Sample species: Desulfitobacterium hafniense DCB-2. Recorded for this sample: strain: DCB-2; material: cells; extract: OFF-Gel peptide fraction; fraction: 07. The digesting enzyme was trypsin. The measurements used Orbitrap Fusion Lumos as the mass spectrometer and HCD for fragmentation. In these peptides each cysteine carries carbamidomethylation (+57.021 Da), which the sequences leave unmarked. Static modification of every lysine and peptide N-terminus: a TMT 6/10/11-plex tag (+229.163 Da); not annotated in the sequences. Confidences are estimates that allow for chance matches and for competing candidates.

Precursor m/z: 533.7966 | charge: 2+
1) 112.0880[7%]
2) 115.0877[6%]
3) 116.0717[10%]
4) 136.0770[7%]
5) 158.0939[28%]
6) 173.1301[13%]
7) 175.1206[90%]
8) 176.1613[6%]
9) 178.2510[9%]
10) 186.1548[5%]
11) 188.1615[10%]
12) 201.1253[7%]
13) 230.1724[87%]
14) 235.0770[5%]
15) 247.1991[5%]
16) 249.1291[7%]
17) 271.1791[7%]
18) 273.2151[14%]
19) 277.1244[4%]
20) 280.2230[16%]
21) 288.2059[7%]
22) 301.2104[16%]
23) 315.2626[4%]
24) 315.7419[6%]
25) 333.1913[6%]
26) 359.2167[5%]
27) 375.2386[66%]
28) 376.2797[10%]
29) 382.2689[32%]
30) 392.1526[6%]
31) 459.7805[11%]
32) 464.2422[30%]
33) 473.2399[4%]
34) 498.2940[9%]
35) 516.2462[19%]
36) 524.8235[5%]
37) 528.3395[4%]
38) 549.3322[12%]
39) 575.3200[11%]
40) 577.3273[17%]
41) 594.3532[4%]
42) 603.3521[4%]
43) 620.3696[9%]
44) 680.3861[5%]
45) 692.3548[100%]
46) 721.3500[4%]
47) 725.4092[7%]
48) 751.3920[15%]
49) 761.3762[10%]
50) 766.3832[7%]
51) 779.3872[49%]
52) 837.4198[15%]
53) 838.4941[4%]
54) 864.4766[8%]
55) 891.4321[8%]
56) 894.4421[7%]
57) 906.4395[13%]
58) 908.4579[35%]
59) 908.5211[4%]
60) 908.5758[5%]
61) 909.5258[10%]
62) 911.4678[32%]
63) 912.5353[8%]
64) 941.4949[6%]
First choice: AM[Dioxidation]LDSLR
Confidence: 0.90
Matched intensity: 61%
Cleavages seen: 6 of 6
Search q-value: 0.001
From protein: Preprotein translocase, YajC subunit (Dhaf_3621, B8FQV1)
Precursor neutral mass: 1065.579 Da
Order not shown by the fragments: none
Ion assignments: {"175.1206": "y1", "288.2059": "y2", "375.2386": "y3", "603.3521": "y5", "766.3832": "y6", "301.2104": "b1", "464.2422": "b2", "577.3273": "b3", "692.3548": "b4", "779.3872": "b5", "158.0939": "y1-NH3", "271.1791": "y2-NH3", "473.2399": "y4-NH3", "761.3762": "b5-H2O", "273.2151": "a1", "549.3322": "a3", "751.3920": "a5", "173.1301": "int(SL-CO)", "201.1253": "int(SL)", "249.1291": "int(M[Dioxidation]L-CO)", "277.1244": "int(M[Dioxidation]L)", "392.1526": "int(M[Dioxidation]LD)", "112.0880": "imm. R-NH3", "230.1724": "cleaved tag"}